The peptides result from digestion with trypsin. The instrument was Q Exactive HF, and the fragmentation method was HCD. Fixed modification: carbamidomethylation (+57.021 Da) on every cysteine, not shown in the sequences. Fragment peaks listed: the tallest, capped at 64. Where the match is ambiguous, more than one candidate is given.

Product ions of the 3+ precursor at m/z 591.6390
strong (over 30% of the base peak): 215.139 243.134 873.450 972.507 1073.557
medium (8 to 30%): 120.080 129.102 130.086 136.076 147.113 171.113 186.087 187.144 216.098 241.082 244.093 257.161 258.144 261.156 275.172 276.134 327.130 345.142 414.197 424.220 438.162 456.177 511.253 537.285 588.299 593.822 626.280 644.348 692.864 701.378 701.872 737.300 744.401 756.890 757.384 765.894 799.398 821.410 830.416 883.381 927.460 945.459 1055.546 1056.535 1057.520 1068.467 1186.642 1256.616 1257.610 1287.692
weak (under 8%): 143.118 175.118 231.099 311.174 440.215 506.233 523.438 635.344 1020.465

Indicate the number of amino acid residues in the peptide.
Peptide length = 15 residues.

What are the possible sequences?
{"IEENTLTVERPSEQK": 0.99}

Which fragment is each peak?
129.102 [y1-H2O] | 130.086 [y1-NH3] | 147.113 [y1] | 215.139 [a2] | 216.098 [int(NT)] | 243.134 [b2] | 244.093 [int(EN)] | 257.161 [y2-H2O] | 258.144 [y2-NH3] | 275.172 [y2] | 327.130 [int(ENT-H2O)] | 345.142 [int(ENT)] | 537.285 [y9 2+] | 588.299 [y5] | 593.822 [y10 2+] | 635.344 [y11-H2O 2+] | 644.348 [y11 2+] | 692.864 [y12-NH3 2+] | 701.378 [y12 2+] | 744.401 [y6] | 756.890 [y13-H2O 2+] | 757.384 [y13-NH3 2+] | 765.894 [y13 2+] | 821.410 [y14-H2O 2+] | 830.416 [y14 2+] | 873.450 [y7] | 972.507 [y8] | 1055.546 [y9-H2O] | 1056.535 [y9-NH3] | 1073.557 [y9] | 1186.642 [y10] | 1287.692 [y11]

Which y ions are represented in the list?
y1, y2, y5, y6, y7, y8, y9, y10, y11, y12, y13 and y14.

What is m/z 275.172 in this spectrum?
It is y2 at m/z 275.172: the last 2 residues (QK), charge 1+.